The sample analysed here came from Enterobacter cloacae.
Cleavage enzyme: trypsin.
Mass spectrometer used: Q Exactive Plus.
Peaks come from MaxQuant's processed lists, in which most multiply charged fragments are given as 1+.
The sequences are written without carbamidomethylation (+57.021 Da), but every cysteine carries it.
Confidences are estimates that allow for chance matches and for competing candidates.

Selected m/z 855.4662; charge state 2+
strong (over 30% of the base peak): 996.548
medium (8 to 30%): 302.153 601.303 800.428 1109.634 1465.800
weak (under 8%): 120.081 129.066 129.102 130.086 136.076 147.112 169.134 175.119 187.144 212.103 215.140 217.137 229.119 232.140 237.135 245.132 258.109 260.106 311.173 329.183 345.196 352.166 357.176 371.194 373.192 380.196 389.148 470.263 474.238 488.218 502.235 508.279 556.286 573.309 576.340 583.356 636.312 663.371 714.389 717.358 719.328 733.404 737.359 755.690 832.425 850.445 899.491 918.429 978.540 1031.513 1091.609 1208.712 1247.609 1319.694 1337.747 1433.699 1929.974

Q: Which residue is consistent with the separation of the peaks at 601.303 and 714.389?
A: Peak-to-peak difference 113.086; matches leucine or isoleucine (L/I), residue mass 113.084.

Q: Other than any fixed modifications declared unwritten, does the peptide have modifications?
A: None to report.

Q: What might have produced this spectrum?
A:
  LMGAEVIPVHSGSATLK | 99%

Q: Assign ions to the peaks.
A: 129.07 (internal GA); 129.10 (y1-H2O); 130.09 (y1-NH3); 147.11 (y1); 187.14 (internal TL-CO); 215.14 (internal TL); 217.14 (a2); 229.12 (internal EV); 237.14 (internal VH); 245.13 (b2); 258.11 (internal GAE); 260.11 (internal MGA); 302.15 (b3); 345.20 (a4); 357.18 (internal GAEV); 373.19 (b4); 389.15 (internal MGAE); 474.24 (a5); 502.24 (b5); 573.31 (a6); 576.34 (y6); 601.30 (b6); 663.37 (y7); 714.39 (b7); 733.40 (y15++); 800.43 (y8); 899.49 (y9); 978.54 (y10-H2O); 996.55 (y10); 1091.61 (y11-H2O); 1109.63 (y11); 1208.71 (y12); 1337.75 (y13); 1465.80 (y15)

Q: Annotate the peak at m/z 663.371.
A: That peak, m/z 663.371, is y7: the last 7 residues (SGSATLK), charge 1+.

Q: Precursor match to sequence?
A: The computed m/z is 855.4664; the error is therefore -0.2 ppm.

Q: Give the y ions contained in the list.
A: y1, y6, y7, y8, y9, y10, y11, y12, y13 and y15.

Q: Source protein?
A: Tryptophan synthase beta chain (trpB, A0AB37VIP6), residues 151 to 167; the same sequence is also encoded elsewhere (other genes: 1).